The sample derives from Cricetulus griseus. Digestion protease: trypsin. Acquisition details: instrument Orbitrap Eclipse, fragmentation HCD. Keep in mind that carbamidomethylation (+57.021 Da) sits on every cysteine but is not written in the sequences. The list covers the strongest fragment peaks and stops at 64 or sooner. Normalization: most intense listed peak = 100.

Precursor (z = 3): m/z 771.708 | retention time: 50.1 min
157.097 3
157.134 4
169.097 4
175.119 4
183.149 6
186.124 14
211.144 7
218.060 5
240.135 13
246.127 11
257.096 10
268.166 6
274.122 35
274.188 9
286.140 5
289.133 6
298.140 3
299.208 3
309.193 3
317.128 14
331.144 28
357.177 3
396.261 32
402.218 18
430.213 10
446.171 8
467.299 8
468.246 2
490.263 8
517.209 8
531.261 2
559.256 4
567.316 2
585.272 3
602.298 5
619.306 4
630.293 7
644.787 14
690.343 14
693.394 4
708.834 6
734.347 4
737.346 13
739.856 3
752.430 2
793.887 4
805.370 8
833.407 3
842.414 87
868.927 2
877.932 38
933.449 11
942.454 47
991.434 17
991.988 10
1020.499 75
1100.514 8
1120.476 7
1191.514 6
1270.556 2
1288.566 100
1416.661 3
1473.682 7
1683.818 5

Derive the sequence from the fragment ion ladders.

Charge 3+ and m/z 771.708 put the neutral mass of the precursor at 2312.102 Da.

The y ladder begins at 19.018 (water plus a proton) and is read from the C-terminus:
y1 175.119: +156.101 = R
y2 274.188: +99.069 = V
y4 490.263: +216.075 = tentatively D + T, or E + S, order unknown
y5 619.306: +129.043 = E
y6 690.343: +71.037 = A
y7 805.370: +115.027 = D
y? 991.434: +186.064 = tentatively W, or A + D, or E + G, order unknown
y? 1120.476: +129.042 = E
y? 1191.514: +71.038 = A
y? 1288.566: +97.052 = P
y? 1416.661: +128.095 = K
y? 1473.682: +57.021 = G
y? 1683.818: +210.136 = tentatively L/I + P, order unknown
MH+ - last y ion: 629.29 = residues left unassigned

Beginning at a proton (1.007), read the b ions from the N-terminus:
b2 274.122: +273.115 = tentatively C(+57.02) + L/I, or S + W, order unknown
b3 331.144: +57.022 = G
b4 430.213: +99.069 = V
b5 559.256: +129.043 = E
b6 630.293: +71.037 = A

The steps fix <273.115>GVEA<210.136>GKPAE<186.064>DAE<216.075>VR, where a mass stands for residues that they leave open.

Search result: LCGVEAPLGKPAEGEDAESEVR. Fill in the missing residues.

273.115: LC(cam), 273.115 by calculation
210.136: PL, 210.137 by calculation
186.064: GE, 186.064 by calculation
216.075: SE, 216.075 by calculation
Whole peptide: calculated 2312.095 Da, measured 2312.102.

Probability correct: 99%
Peak labels: internal GV = 157.097, internal AP = 169.097, y1 = 175.119, internal PL-CO = 183.149, internal GK = 186.124, internal PL = 211.144, internal CG = 218.060, a2 = 246.127, internal PLG = 268.166, b2 = 274.122, y2 = 274.188, internal GVE = 286.140, internal EAP = 298.140, internal LGK = 299.208, internal CGV = 317.128, b3 = 331.144, internal GVEA = 357.177, internal PLGK = 396.261, a4 = 402.218, b4 = 430.213, internal CGVE = 446.171, y4 = 490.263, a5 = 531.261, b5 = 559.256, a6 = 602.298, y5 = 619.306, b6 = 630.293, y12++ = 644.787, y6 = 690.343, y13++ = 708.834, y14++ = 737.346, y15++ = 793.887, y7 = 805.370, y16-H2O++ = 833.407, y16++ = 842.414, y17-H2O++ = 868.927, y17++ = 877.932, y18-H2O++ = 933.449, y18++ = 942.454, y9 = 991.434, y19++ = 991.988, y20++ = 1020.499, y21++ = 1100.514, y10 = 1120.476, y11 = 1191.514, y12-H2O = 1270.556, y12 = 1288.566, y13 = 1416.661, y14 = 1473.682, y16 = 1683.818